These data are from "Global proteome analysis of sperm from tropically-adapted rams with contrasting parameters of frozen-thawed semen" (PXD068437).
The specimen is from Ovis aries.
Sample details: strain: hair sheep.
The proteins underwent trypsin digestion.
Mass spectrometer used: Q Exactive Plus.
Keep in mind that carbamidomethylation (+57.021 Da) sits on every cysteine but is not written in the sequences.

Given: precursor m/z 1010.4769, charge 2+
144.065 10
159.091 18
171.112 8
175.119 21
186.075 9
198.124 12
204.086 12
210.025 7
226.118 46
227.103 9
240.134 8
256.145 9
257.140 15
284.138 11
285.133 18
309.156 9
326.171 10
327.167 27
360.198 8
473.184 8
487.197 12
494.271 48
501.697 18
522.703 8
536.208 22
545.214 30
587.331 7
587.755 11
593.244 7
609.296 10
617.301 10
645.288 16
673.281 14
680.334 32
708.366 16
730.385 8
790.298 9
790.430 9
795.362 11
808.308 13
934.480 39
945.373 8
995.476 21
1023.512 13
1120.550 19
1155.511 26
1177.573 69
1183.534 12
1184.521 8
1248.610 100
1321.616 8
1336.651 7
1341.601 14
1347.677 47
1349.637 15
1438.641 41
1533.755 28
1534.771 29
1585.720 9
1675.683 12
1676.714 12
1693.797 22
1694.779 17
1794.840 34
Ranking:
1. PQTCWVAGWGFLQENAR, probability 99%
Mods: only the fixed ones; Chemical formula: C91H130N26O25S; Monoisotopic mass: 2018.9421 Da; Precursor error: -1.4 ppm; Bond coverage: 12 of 16; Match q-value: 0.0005; Peptide ends: one end was not made by the enzyme; Residues whose order the peaks leave open: P1-Q2, G10-F11, Q13-E14, N15-A16
Fragment ions:
y11 1248.610
y10 1177.573
y12 1347.677
b2 226.118
y8 934.480
y15 1794.840
y13 1533.755
b3 327.167
y14 1693.797
y1 175.119
y9 1120.550
immonium W 159.091
b5 673.281
a2 198.124
b4 487.197
y5 617.301
b3-H2O 309.156
y3 360.198
VA internal 171.112
y6 730.385